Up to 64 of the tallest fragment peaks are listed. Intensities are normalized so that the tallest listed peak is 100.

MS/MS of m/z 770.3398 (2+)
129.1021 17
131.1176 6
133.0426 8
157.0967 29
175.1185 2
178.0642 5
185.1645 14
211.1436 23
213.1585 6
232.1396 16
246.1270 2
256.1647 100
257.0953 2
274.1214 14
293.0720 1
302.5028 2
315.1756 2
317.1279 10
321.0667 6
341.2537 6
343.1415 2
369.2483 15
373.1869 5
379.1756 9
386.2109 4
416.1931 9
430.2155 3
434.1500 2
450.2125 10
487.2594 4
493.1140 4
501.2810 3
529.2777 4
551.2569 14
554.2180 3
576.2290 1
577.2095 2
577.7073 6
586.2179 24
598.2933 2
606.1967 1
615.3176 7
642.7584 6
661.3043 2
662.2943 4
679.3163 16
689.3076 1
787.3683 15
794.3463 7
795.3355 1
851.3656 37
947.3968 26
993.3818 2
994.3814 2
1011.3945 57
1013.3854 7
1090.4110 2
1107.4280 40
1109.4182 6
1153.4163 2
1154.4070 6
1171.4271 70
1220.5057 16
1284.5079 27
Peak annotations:
y1 +R 175.12
y2 +G 232.14
y3 +M[Oxidation] 379.18
y4 +A 450.21
y5 +T 551.26
y6 +Q 679.32
y7 +D 794.35
y8 +G 851.37
y9 +C[Carbamidomethyl] 1011.39
y10 +C[Carbamidomethyl] 1171.43
y10²⁺ 586.22
y11 +I 1284.51
y11²⁺ 642.76
b2 +GV 157.10
b3 +V 256.16
b4 +I 369.25
b5 +C[Carbamidomethyl] 529.28
b6 +C[Carbamidomethyl] 689.31
y3-CH4SO 315.18
y4-CH4SO 386.21
y5-CH4SO 487.26
y6-CH4SO 615.32
y6-H2O 661.30
y6-NH3 662.29
y8-CH4SO 787.37
y9-CH4SO 947.40
y9-H2O 993.38
y10-CH4SO 1107.43
y10-H2O 1153.42
y10-NH3 1154.41
y10-CH4SO²⁺ 554.22
y10-H2O²⁺ 577.21
y10-NH3²⁺ 577.71
y11-CH4SO 1220.51
a2 129.10
a4 341.25
a5 501.28
internal-VI-CO 185.16
internal-VI 213.16
internal-IC[Carbamidomethyl]-CO 246.13
internal-IC[Carbamidomethyl] 274.12
internal-C[Carbamidomethyl]C[Carbamidomethyl]-CO 293.07
internal-C[Carbamidomethyl]C[Carbamidomethyl] 321.07
internal-VIC[Carbamidomethyl] 373.19
internal-IC[Carbamidomethyl]C[Carbamidomethyl] 434.15
internal-C[Carbamidomethyl]C[Carbamidomethyl]GD 493.11
immonium C(cam) 133.04
y9-H2O iso1 994.38
Rank 1: GVVIC[Carbamidomethyl]C[Carbamidomethyl]GDQTAM[Oxidation]GR
Assignment confidence: very strong
PTMs: carbamidomethylation on C5, carbamidomethylation on C6 and oxidation on M12; Theoretical neutral mass: 1538.6640 Da; Error: +0.7 ppm; Explained intensity: 89%; Bond coverage: 12 of 13; Precursor neutral mass: 1538.665 Da; Order not fixed by the main ion series: G1-V2

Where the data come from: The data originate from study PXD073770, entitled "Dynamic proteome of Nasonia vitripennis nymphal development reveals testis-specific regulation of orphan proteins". The origin of the sample is Nasonia vitripennis. Protein digestion was performed with trypsin. The experiment used Q Exactive HF as its mass spectrometer.